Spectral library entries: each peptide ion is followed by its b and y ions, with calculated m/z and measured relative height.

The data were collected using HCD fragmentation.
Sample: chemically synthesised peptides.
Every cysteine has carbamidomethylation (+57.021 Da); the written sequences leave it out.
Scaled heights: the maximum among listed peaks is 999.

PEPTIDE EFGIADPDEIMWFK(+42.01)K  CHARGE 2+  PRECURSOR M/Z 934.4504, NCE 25
147.1128 60 y1
277.1183 70 b2
317.2183 110 y2
334.1397 320 b3
447.2238 130 b4
464.2867 160 y3
518.2609 70 b5
618.3101 130 y9(2+)
633.2878 130 b6
650.3661 160 y4
675.8235 40 y10(2+)
711.3421 20 y11(2+)
767.8842 20 y12(2+)
781.4066 170 y5
796.3949 80 y13(2+)
869.9291 20 y14(2+)
894.4906 60 y6
974.4102 20 b9
1023.5332 70 y7
1087.4943 30 b10
1138.5602 50 y8
1218.5347 40 b11
1235.6129 999 y9
1350.6399 509 y10
1404.6140 20 b12
1421.6770 629 y11
1534.7610 40 y12
1591.7825 60 y13

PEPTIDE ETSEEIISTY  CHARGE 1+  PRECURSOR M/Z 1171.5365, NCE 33
182.0812 20 y1
231.0975 100 b2
283.1288 100 y2
318.1296 140 b3
370.1609 20 y3
447.1722 599 b4
576.2148 999 b5
689.2988 529 b6
802.3829 80 b7

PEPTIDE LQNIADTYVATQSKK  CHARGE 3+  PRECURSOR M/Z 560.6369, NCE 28
147.1128 187 y1
242.1499 375 b2
275.2078 25 y2
356.1928 175 b3
362.2398 37 y3
381.2294 25 y7(2+)
469.2769 25 b4
513.2849 87 y9(2+)
570.7984 87 y10(2+)
591.3461 175 y5
606.3170 425 y11(2+)
662.3832 512 y6
662.8590 262 y12(2+)
719.8804 999 y13(2+)
756.3887 87 b7
761.4516 275 y7
783.9097 125 y14(2+)
919.4520 37 b8
924.5149 112 y8
1025.5626 100 y9
1140.5895 162 y10
1211.6266 250 y11

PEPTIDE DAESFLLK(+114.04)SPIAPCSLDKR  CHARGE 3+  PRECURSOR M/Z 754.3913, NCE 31
175.1190 80 y1
187.0713 380 b2
303.2139 440 y2
316.1139 230 b3
403.1460 120 b4
418.2408 30 y3
438.2238 589 y7(2+)
473.7424 230 y8(2+)
531.3250 20 y4
550.2144 100 b5
578.8108 180 y10(2+)
618.3569 70 y5
622.3268 250 y11(2+)
663.2985 140 b6
743.3958 410 y12(2+)
776.3825 100 b7
778.3876 110 y6
799.9378 460 y13(2+)
856.4798 390 y14(2+)
875.4404 999 y7
930.0140 230 y15(2+)
946.4775 430 y8
973.5300 290 y16(2+)
1018.5204 40 b8
1038.0514 80 y17(2+)
1059.5615 60 y9
1105.5524 30 b9
1156.6143 390 y10
1243.6464 220 y11
1386.7263 30 b12

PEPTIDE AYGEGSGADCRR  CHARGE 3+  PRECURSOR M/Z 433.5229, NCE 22
235.1077 70 b2
246.1290 10 y3(2+)
439.6985 80 y8(2+)
504.2198 40 y9(2+)
532.7305 999 y10(2+)
614.2622 90 y11(2+)

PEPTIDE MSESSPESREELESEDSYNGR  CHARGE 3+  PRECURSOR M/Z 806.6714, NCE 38
175.1190 300 y1
219.0798 290 b2
232.1404 100 y2
346.1833 70 y3
348.1224 100 b3
509.2467 100 y4
596.2787 999 y5
711.3057 390 y6
835.8663 470 y14(2+)
840.3483 140 y7
927.3802 360 y8
948.9139 549 y16(2+)
992.4299 200 y17(2+)
1035.9459 320 y18(2+)
1056.4229 210 y9
1100.4673 210 y19(2+)
1143.9833 300 y20(2+)
1169.5070 160 y10
1427.5922 110 y12

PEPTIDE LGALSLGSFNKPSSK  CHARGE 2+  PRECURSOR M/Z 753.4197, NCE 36
147.1128 50 y1
171.1128 649 b2
234.1448 110 y2
242.1499 999 b3
321.1768 80 y3
355.2340 40 b4
418.2296 749 y4
442.2660 80 b5
447.7376 20 y8(2+)
476.2484 60 y9(2+)
532.7904 60 y10(2+)
546.3246 180 y5
555.3501 10 b6
576.3064 90 y11(2+)
632.8484 40 y12(2+)
660.3675 130 y6
668.3670 20 y13(2+)
696.8777 20 y14(2+)
807.4359 90 y7
894.4680 130 y8
951.4894 619 y9
1064.5735 220 y10
1151.6055 390 y11
1264.6896 40 y12
1392.7482 20 y14

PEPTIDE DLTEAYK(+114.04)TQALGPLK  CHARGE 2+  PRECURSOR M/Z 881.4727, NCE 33
147.1128 220 y1
229.1183 460 b2
330.1660 250 b3
357.2496 230 y3
414.2711 579 y4
459.2086 110 b4
527.3552 420 y5
530.2457 270 b5
535.3218 120 y9(2+)
598.3923 400 y6
616.8535 200 y10(2+)
726.4509 220 y7
827.4985 999 y8
1069.6365 579 y9
1232.6997 519 y10
1303.7368 569 y11
1432.7794 230 y12
1533.8271 140 y13

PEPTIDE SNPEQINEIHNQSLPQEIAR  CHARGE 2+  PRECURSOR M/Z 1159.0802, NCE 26
175.1190 130 y1
202.0822 20 b2
246.1561 90 y2
359.2401 80 y3
556.2361 100 b5
669.3203 110 b6
713.3940 949 y6
783.3632 40 b7
824.9237 80 y14(2+)
826.4781 100 y7
881.4658 30 y15(2+)
912.4058 170 b8
913.5101 180 y8
945.4951 120 y16(2+)
1025.4899 150 b9
1041.5687 150 y9
1058.5427 999 y18(2+)
1155.6117 320 y10
1162.5487 230 b10
1276.5917 110 b11
1292.6705 430 y11
1404.6503 80 b12
1405.7546 180 y12
1491.6823 30 b13
1604.7664 230 b14
1648.8402 100 y14

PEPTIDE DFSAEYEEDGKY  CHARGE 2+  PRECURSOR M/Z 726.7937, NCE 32
182.0812 330 y1
263.1026 999 b2
310.1761 220 y2
350.1347 390 b3
367.1976 450 y3
421.1718 70 b4
482.2245 390 y4
550.2144 120 b5
611.2672 350 y5
713.2777 30 b6
740.3098 380 y6
903.3730 669 y7
1032.4156 420 y8
1103.4528 340 y9
1190.4847 639 y10

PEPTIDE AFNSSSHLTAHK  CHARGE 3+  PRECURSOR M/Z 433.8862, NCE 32
147.1128 859 y1
219.1128 659 b2
284.1717 659 y2
285.1739 70 y5(2+)
333.1557 40 b3
353.7034 360 y6(2+)
355.2088 330 y3
397.2194 380 y7(2+)
440.7354 420 y8(2+)
456.2565 799 y4
484.2514 899 y9(2+)
541.2729 999 y10(2+)
569.3406 829 y5
577.2729 30 b11(2+)
614.8071 130 y11(2+)
706.3995 500 y6
793.4315 480 y7
880.4636 480 y8
945.4424 30 b9
967.4955 230 y9
1081.5385 30 y10

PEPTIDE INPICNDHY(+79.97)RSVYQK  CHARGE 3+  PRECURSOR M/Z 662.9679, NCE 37
138.0893 70 y2(2+)
147.1128 380 y1
228.1343 889 b2
275.1714 320 y2
325.1870 170 b3
438.2347 659 y3
580.7661 380 y8(2+)
604.2337 90 b9(2+)
624.3351 70 y5
695.3010 340 y10(2+)
775.3163 999 y11(2+)
780.4363 130 y6
831.8583 659 y12(2+)
880.3847 909 y13(2+)
1023.4659 180 y7
1160.5248 340 y8
1275.5518 200 y9
1389.5947 150 y10
1549.6254 50 y11

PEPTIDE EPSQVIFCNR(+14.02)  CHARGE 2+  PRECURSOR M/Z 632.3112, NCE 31
189.1346 100 y1
227.1026 20 b2
303.1775 60 y2
442.1932 10 b4
463.2082 220 y3
541.2617 20 b5
567.7899 50 y9(2+)
610.2766 819 y4
723.3607 999 y5
822.4291 430 y6
950.4877 60 y7
1037.5197 150 y8